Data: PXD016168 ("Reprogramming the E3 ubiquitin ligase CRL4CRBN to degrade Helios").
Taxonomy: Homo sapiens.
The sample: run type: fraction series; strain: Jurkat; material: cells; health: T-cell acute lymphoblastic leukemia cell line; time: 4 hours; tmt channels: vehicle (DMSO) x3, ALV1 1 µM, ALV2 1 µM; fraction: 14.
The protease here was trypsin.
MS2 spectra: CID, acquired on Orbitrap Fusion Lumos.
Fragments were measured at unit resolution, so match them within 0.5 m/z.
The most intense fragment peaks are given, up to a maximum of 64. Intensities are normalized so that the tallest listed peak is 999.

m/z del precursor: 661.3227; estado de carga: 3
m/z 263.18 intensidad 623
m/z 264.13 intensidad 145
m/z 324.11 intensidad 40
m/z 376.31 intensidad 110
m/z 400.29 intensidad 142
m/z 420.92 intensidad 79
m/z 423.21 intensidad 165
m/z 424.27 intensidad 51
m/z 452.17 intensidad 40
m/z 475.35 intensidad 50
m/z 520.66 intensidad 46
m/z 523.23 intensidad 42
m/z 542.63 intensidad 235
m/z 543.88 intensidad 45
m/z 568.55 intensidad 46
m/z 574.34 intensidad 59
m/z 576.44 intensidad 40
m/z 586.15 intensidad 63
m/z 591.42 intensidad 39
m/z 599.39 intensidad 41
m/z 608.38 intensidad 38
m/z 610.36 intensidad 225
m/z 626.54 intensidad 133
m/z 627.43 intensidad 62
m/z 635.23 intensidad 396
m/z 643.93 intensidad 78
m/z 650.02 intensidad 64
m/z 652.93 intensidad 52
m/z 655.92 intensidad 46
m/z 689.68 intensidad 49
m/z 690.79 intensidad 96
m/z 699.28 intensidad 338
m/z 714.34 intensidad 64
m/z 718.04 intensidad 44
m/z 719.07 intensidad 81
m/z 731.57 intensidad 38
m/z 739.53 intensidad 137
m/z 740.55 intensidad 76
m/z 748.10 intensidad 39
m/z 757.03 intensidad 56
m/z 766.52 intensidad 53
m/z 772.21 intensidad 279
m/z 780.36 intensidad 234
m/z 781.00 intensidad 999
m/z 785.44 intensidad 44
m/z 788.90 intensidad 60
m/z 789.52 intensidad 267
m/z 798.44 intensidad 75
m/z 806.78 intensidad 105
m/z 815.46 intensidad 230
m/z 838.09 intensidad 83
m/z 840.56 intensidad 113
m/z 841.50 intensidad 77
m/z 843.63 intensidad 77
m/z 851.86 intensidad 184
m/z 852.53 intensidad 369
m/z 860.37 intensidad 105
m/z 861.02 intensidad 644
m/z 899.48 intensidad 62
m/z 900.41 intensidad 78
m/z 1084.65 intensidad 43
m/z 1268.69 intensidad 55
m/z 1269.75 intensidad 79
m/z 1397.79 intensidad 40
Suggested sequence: [TMT6plex]-GLPELTNENAQYC[Carbamidomethyl]PF
Estimated confidence: 0.90
Alternatives: nothing close
Mods: a TMT 6/10/11-plex tag on the N-terminus and carbamidomethylation on C13
Calculated monoisotopic mass: 1980.9454 Da
Precursor mass error: +0.4 ppm
Explained intensity: 37%
Bonds covered: 9 of 14
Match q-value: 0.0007
Source protein: Glycogen debranching enzyme (AGL, P35573)
Measured neutral mass: 1980.946 Da
Peptide ends: one end was not made by the enzyme
Annotation: 263.18 y2 | 400.29 b2 | 423.21 y3 | 424.27 y3 13C | 542.63 b8^2 | 586.15 y4 | 599.39 b9^2 | 608.38 b4-18 | 626.54 b4 or b10-17^2 | 635.23 b10^2 | 699.28 b11^2 | 714.34 y5 | 739.53 b5 | 740.55 b5 13C | 780.36 b12^2 | 785.44 y6 | 840.56 b6 | 841.50 b6 13C | 860.37 b13^2 | 899.48 y7 | 1268.69 b10